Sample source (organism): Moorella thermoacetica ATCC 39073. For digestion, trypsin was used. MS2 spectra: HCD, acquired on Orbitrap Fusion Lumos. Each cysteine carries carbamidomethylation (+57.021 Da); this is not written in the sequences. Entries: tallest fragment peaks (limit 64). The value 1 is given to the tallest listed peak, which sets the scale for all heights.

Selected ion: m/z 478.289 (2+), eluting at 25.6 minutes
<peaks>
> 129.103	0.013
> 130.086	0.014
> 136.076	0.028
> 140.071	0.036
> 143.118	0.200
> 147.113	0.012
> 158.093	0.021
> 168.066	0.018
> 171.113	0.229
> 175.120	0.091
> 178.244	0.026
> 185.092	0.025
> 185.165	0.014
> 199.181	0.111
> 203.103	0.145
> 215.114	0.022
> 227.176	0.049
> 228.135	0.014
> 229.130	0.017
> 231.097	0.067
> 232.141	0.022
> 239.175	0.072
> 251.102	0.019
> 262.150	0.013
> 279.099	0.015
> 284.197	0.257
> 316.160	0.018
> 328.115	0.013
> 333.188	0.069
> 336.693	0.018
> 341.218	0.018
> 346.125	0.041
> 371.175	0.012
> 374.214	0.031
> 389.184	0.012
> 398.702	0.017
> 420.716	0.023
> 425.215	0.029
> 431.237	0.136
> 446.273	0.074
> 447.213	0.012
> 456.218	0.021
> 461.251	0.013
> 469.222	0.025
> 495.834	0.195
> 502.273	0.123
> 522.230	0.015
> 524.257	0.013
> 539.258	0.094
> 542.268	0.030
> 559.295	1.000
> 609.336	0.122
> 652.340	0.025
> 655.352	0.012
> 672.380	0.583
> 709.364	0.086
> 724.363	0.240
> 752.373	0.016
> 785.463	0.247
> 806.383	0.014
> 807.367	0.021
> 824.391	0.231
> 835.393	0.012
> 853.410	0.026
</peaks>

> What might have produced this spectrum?
1) AVILGAGGAAR | 99%

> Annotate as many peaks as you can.
143.12 a2+ | 158.09 y1-NH3+ | 171.11 b2+ | 175.12 y1+ | 199.18 int IL-CO | 227.18 int IL | 229.13 y2-NH3+ | 284.20 b3+ | 336.69 y8++ | 374.21 y4+ | 431.24 y5+ | 502.27 y6+ | 542.27 y7-NH3+ | 559.30 y7+ | 655.35 y8-NH3+ | 672.38 y8+ | 785.46 y9+
Looks chimeric with: TEDYITGR (2+), giving 231.10 b2+ | 232.14 y2+ | 333.19 y3+ | 346.13 b3+ | 446.27 y4+ | 609.34 y5+ | 724.36 y6+ | 853.41 y7+